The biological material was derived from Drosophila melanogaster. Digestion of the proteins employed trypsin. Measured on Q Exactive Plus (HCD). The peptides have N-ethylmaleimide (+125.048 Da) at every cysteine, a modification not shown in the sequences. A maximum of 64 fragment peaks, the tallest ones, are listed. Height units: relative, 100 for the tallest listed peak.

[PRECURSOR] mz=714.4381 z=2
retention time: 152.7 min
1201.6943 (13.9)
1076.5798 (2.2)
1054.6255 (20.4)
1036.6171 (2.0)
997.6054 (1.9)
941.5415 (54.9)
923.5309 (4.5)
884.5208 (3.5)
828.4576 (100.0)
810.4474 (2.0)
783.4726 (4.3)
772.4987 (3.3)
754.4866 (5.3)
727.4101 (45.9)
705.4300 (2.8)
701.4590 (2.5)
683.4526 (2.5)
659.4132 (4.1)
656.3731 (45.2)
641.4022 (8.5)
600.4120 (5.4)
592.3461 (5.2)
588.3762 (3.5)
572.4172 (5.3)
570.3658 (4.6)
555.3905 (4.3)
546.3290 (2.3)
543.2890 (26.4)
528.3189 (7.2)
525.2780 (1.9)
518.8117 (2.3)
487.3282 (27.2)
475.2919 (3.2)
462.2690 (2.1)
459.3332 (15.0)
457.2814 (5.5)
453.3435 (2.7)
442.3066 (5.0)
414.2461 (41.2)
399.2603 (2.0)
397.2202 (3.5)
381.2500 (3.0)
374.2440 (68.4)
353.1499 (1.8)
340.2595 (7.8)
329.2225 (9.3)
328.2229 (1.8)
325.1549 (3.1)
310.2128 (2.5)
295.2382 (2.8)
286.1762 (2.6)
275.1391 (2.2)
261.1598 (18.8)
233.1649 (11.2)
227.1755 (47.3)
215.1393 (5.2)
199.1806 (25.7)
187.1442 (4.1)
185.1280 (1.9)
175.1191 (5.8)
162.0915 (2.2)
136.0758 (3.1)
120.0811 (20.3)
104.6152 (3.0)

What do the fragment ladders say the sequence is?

At charge 2+, a precursor m/z of 714.4381 gives a neutral mass of 1426.862 Da.

We read the y series from the C-terminus, starting from water plus a proton (19.018):
y1 175.1191: +156.1013 = R
y? 414.2461: +239.1270 = a stretch of undetermined residues
y? 543.2890: +129.0429 = E
y? 656.3731: +113.0841 = L/I
y? 727.4101: +71.0370 = A
y? 828.4576: +101.0475 = T
y? 941.5415: +113.0839 = L/I
y? 1054.6255: +113.0840 = L/I
y? 1201.6943: +147.0688 = F
The last y ion falls 226.17 short of MH+, which corresponds to possibly L/I + L/I

b series, reading in from the N-terminus, initial value a proton (1.007):
b2 227.1755: +226.1682 = possibly L/I + L/I
b3 374.2440: +147.0685 = F
b4 487.3282: +113.0842 = L/I
b5 600.4120: +113.0838 = L/I
b6 701.4590: +101.0470 = T
b7 772.4987: +71.0397 = A

These steps get as far as <gap 226.1682>FLLTALE<gap 239.1270>R, leaving the gaps open. Read L as L or I.

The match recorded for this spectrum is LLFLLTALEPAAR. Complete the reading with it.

LL weighs 226.168, for the gap of 226.1682.
PAA weighs 239.127, for the gap of 239.1270.
The peptide's calculated mass is 1426.855 Da.

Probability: 0.99
Peak labels:
  828.4576 y8
  374.2440 b3
  941.5415 y9
  227.1755 b2
  727.4101 y7
  656.3731 y6
  414.2461 y4
  487.3282 b4
  543.2890 y5
  199.1806 a2
  1054.6255 y10
  120.0811 imm(F)
  261.1598 int LF
  459.3332 a4
  1201.6943 y11
  233.1649 int LF-CO
  175.1191 y1
  600.4120 b5
  572.4172 a5
  754.4866 b7-H2O
  592.3461 y11-H2O++
  215.1393 int LT
  923.5309 y9-H2O
  187.1442 int LT-CO
  397.2202 y4-NH3
  772.4987 b7
  475.2919 int FLLT
  705.4300 precursor-H2O++
  286.1762 int LTA
  701.4590 b6
  683.4526 b6-H2O
  310.2128 int LLT-H2O
  518.8117 y10-H2O++
  462.2690 y9-H2O++
  810.4474 y8-H2O
  399.2603 int LLTA
  1036.6171 y10-H2O
  185.1280 int AL
  525.2780 y5-H2O
  328.2229 int LLT